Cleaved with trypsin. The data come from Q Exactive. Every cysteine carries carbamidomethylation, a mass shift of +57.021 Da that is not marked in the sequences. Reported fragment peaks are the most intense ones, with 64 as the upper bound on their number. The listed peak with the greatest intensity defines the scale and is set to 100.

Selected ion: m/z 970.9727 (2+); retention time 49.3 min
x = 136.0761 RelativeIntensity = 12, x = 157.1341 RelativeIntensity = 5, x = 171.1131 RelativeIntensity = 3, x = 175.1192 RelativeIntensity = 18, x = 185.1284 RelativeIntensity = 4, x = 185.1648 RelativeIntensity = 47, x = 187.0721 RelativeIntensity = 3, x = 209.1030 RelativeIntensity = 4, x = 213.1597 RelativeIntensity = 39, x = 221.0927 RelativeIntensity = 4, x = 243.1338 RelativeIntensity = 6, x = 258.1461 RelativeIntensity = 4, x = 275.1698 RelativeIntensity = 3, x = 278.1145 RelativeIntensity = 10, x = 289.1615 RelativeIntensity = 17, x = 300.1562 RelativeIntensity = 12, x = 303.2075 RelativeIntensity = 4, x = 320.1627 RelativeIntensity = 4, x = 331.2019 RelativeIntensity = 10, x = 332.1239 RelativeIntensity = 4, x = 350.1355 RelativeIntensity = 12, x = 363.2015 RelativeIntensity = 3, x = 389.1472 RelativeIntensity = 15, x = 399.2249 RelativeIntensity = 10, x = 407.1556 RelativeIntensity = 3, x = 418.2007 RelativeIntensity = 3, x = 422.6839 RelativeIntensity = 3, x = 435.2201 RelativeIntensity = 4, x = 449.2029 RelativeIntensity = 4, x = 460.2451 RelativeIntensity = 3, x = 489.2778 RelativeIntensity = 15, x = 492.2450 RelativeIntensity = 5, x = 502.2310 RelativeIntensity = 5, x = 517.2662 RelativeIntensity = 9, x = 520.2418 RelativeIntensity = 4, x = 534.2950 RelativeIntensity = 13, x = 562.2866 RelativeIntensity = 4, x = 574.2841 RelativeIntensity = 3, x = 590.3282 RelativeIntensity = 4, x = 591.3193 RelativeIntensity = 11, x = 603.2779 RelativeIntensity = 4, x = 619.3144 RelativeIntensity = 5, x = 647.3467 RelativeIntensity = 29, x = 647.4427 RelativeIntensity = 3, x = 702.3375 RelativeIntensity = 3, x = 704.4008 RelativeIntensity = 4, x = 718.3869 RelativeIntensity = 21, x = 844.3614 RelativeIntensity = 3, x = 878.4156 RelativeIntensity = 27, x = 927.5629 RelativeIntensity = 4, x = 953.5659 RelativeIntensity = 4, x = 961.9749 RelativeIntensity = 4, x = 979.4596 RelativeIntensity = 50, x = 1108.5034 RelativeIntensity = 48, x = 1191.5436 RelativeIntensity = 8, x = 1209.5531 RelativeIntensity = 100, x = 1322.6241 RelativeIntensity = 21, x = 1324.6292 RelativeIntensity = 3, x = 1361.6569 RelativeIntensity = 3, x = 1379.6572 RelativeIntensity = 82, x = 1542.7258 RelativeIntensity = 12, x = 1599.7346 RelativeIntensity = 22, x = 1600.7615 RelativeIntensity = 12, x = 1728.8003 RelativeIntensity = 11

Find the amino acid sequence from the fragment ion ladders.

A precursor at m/z 970.9727 with charge 2+ means a neutral mass of 1939.931 Da.

Here is the y series, read from the C-terminus and starting from water plus a proton (19.018):
y1 175.1192: +156.1014 = R
y2 289.1615: +114.0423 = N
y4 489.2778: +200.1163 = a gap that may be L/I + S, or T + V (this step gives no order)
y5 590.3282: +101.0504 = T
y6 647.3467: +57.0185 = G
y7 718.3869: +71.0402 = A
y8 878.4156: +160.0287 = C(+57.02)
y9 979.4596: +101.0440 = T
y10 1108.5034: +129.0438 = E
y11 1209.5531: +101.0497 = T
y12 1322.6241: +113.0710 = L/I
y13 1379.6572: +57.0331 = G
y14 1542.7258: +163.0686 = Y
y15 1599.7346: +57.0088 = G
Delta mass, final y ion to intact peptide (MH+): 341.20 = a gap that this step does not resolve

The b ions, taken from the N-terminus, build up from a proton (1.007):
b2 213.1597: +212.1524 = a gap that may be L/I + V (this step gives no order)
b? 399.2249: +186.0652 = a gap that may be W, or A + D, or E + G (this step gives no order)
b? 562.2866: +163.0617 = Y
b? 619.3144: +57.0278 = G

Across the two ladders, b 213.1597 to the complement of y 1599.7346: 129.05 = E

The steps fix [212.1524 Da]EGYGLTETCAGT[200.1163 Da]NR, where a mass stands for residues that they leave open. Read L as L or I.

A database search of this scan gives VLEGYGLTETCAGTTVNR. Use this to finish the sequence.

212.1524 = VL (calculated 212.152)
200.1163 = TV (calculated 200.116)
Whole peptide: calculated 1939.931 Da, measured 1939.931.

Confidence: 99%
Ion assignments:
1209.5531  y11+
1379.6572  y13+
979.4596  y9+
1108.5034  y10+
185.1648  a2+
213.1597  b2+
647.3467  y6+
878.4156  y8+
1599.7346  y15+
1322.6241  y12+
718.3869  y7+
175.1192  y1+
289.1615  y2+
489.2778  y4+
534.2950  a5+
136.0761  Y immonium
1542.7258  y14+
350.1355  int. EGY
300.1562  int. LEG
1728.8003  y16+
278.1145  int. GYG
399.2249  b4+
1191.5436  y11-H2O+
243.1338  int. LE
619.3144  b6+
562.2866  b5+
435.2201  int. YGLT
332.1239  int. EGY-H2O
221.0927  int. GY
961.9749  prec-H2O++
590.3282  y5+
407.1556  int. EGYG
1361.6569  y13-H2O+
171.1131  int. GL
187.0721  int. EG